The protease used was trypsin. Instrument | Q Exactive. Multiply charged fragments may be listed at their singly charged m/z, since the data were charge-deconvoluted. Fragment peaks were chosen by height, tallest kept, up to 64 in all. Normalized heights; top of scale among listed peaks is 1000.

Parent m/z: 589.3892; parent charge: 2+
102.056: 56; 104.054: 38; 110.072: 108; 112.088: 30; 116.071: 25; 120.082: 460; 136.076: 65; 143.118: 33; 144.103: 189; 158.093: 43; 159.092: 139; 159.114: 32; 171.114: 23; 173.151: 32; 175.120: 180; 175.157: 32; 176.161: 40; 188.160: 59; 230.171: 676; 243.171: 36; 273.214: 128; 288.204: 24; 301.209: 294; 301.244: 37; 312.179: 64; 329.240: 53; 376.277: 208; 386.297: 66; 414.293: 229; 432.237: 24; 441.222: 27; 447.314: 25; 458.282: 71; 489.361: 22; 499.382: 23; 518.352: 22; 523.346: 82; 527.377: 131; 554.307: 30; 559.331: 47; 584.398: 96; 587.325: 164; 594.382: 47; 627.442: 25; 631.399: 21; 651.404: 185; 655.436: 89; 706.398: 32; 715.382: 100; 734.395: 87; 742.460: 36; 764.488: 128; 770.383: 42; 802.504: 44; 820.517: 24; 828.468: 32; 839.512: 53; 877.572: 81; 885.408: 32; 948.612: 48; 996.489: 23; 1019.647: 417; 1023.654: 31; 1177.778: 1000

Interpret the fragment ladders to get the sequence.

The precursor, m/z 589.3892 with charge state 2+, has neutral mass 1176.764 Da.

y ions in order from the C-terminus, measured from water plus a proton (19.018):
y1 376.277: +357.259 = K(+229.16)
y2 523.346: +147.069 = F
y3 594.382: +71.036 = A
y4 651.404: +57.022 = G
y5 764.488: +113.084 = L/I
y6 877.572: +113.084 = L/I
Step from the last y ion to MH+: 300.20 = A with the terminal +229.16

b series, read from the N-terminus, starting from a proton (1.007):
b1 301.209: +300.202 = A with the terminal +229.16
b2 414.293: +113.084 = L/I
b3 527.377: +113.084 = L/I
b4 584.398: +57.021 = G
b5 655.436: +71.038 = A
b6 802.504: +147.068 = F
From the last b ion to the whole peptide (MH+ - H2O): 357.26 = K(+229.16)

The sequence assigned to this spectrum is [+229.1629]-ALLGAFK[+229.1629], and its computed mass is 1176.764 Da. The mass differences alone cannot distinguish L from I.

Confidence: 99%
Explained peaks:
immonium F 120.082
whole tag 230.171
a1 273.214
b1 301.209
y1 376.277
a2 386.297
b2 414.293
a3 499.382
y2 523.346
b3 527.377
b4 584.398
y3 594.382
a5 627.442
y4 651.404
b5 655.436
y5 764.488
b6 802.504
y6 877.572
prec 1177.778